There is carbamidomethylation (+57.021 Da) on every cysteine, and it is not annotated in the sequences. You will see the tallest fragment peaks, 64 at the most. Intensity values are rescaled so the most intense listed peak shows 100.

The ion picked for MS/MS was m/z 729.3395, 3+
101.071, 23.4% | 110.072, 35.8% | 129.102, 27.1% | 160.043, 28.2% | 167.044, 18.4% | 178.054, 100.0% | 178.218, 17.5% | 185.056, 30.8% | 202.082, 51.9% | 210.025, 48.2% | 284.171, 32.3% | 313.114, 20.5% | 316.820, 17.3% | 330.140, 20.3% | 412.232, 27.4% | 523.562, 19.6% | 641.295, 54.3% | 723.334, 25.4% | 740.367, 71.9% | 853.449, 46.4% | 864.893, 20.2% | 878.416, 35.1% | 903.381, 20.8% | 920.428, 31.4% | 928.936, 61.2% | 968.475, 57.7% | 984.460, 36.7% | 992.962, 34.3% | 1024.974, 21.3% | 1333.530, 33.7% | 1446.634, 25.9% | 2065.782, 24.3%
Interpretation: SNQTCRPTCLDIVNDQHK (confidence 99%)
PTMs: only the fixed ones
Calculated mass: 2185.0004 Da
Share of listed intensity explained: 67%
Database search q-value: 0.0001
Neutral mass: 2184.997 Da
Order not shown by the fragments: S1-N2, C5-L10, N14-D15, H17-K18
Explained peaks:
mz,ion
101.071,imm Q
110.072,imm H
129.102,y1-H2O
185.056,b2-NH3
202.082,b2
284.171,y2
313.114,b3-NH3
330.140,b3
412.232,y3
641.295,y5
723.334,p-H2O³⁺
740.367,y6
853.449,y7
878.416,y14²⁺
920.428,y15-NH3²⁺
928.936,y15²⁺
968.475,y8
984.460,y16-NH3²⁺
992.962,y16²⁺
1446.634,b12

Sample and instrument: Cleavage enzyme: trypsin. Spectra from Q Exactive, fragmentation method HCD.